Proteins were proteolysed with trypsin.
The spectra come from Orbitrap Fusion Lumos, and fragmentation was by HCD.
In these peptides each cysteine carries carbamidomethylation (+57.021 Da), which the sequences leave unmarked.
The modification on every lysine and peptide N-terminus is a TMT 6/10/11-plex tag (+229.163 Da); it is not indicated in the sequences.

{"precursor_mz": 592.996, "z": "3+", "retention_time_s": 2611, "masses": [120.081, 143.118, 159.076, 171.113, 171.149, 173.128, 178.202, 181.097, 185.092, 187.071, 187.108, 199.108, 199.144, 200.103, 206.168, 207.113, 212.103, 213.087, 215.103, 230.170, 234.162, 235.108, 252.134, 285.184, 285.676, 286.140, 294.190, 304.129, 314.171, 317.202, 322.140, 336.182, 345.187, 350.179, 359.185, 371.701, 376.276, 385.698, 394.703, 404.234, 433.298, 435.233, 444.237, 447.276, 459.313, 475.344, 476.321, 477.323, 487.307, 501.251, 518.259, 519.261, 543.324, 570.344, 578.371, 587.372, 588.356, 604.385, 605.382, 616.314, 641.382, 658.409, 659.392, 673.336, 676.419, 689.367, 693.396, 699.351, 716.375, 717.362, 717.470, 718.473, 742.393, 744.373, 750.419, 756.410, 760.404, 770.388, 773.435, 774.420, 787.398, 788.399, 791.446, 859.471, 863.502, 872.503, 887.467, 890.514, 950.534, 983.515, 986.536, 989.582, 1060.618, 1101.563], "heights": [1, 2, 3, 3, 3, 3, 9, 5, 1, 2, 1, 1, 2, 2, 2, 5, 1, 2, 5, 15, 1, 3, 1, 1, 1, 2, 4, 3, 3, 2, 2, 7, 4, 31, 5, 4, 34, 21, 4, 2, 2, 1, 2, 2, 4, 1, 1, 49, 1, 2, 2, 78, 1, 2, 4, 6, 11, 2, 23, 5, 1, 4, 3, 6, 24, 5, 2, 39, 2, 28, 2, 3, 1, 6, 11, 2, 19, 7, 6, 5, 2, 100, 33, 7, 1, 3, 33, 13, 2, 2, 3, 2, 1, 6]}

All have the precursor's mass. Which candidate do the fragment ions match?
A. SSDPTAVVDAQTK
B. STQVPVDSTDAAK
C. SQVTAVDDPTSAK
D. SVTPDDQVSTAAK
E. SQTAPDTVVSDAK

A (SSDPTAVVDAQTK). Matching b and y ions: 17 for A, 2 for B, 2 for C, 2 for D and 2 for E.

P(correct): 0.99
Fragment assignments: internal-AV-CO (143.118), internal-DA-CO (159.076), internal-AV (171.113), internal-VV-CO (171.149), internal-PT-H2O (181.097), internal-DP-CO (185.092), internal-DA (187.071), internal-VD-CO (187.108), internal-PT (199.108), internal-VV (199.144), internal-AQ (200.103), internal-DP (213.087), internal-VD (215.103), intact tag (230.170), internal-VDA (286.140), y3-H2O^2+ (294.190), internal-VVD (314.171), b1 (317.202), y1 (376.276), b2 (404.234), y2-H2O (459.313), y2 (477.323), b3-H2O (501.251), b3 (519.261), y3-H2O (587.372), y3-NH3 (588.356), y3 (605.382), b4 (616.314), y4-H2O (658.409), y4-NH3 (659.392), y4 (676.419), a5 (689.367), b5-H2O (699.351), b5 (717.362), a6 (760.404), b6-H2O (770.388), y5-H2O (773.435), y5-NH3 (774.420), b6 (788.399), y5 (791.446), a7 (859.471), y6-H2O (872.503), b7 (887.467), y6 (890.514), b8 (986.536), y7 (989.582), y8 (1060.618), b9 (1101.563)